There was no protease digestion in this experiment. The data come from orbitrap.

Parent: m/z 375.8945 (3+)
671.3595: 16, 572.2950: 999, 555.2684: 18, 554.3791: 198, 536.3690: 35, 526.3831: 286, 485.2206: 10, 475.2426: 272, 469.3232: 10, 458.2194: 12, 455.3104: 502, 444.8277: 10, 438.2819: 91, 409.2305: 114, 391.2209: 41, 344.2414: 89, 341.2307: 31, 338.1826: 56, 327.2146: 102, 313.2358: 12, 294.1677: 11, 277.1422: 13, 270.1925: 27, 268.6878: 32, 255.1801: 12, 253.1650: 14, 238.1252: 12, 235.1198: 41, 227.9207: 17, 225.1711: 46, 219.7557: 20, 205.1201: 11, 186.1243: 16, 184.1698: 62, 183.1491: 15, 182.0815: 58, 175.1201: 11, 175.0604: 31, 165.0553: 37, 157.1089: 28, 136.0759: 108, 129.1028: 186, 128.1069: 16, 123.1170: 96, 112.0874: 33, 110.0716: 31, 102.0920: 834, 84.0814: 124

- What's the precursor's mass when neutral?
  The m/z less the proton mass (1.00728), all multiplied by 3, is 1124.662 Da.

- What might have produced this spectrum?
  RLGKVPHRY
ID confidence: 0.99

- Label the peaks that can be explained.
  572.30 is y4 | 455.31 is b4 | 526.38 is a5 | 475.24 is y3 | 554.38 is b5 | 84.08 is imm(K-NH3) | 136.08 is imm(Y) | 327.21 is b3 | 438.28 is b4-NH3 | 182.08 is y1 | 338.18 is y2 | 391.22 is PHR internal | 235.12 is PH internal | 536.37 is b5-H2O | 112.09 is imm(R-NH3) | 268.69 is b5-H2O++ | 110.07 is imm(H) | 270.19 is b2 | 555.27 is y4-NH3 | 186.12 is GK internal | 671.36 is y5 | 253.17 is b2-NH3 | 238.13 is y3++ | 458.22 is y3-NH3 | 294.17 is HR internal

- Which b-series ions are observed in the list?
  b2, b3, b4 and b5.

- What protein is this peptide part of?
  tRNA N(3)-cytidine methyltransferase METTL8, mitochondrial (METTL8, Q9H825), residues 13 to 21.

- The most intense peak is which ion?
  Ion y4 is the peak at m/z 572.2950: the last 4 residues (PHRY), charge 1+.

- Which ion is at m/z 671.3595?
  The signal at m/z 671.3595 corresponds to y5, namely the last 5 residues (VPHRY), charge 1+.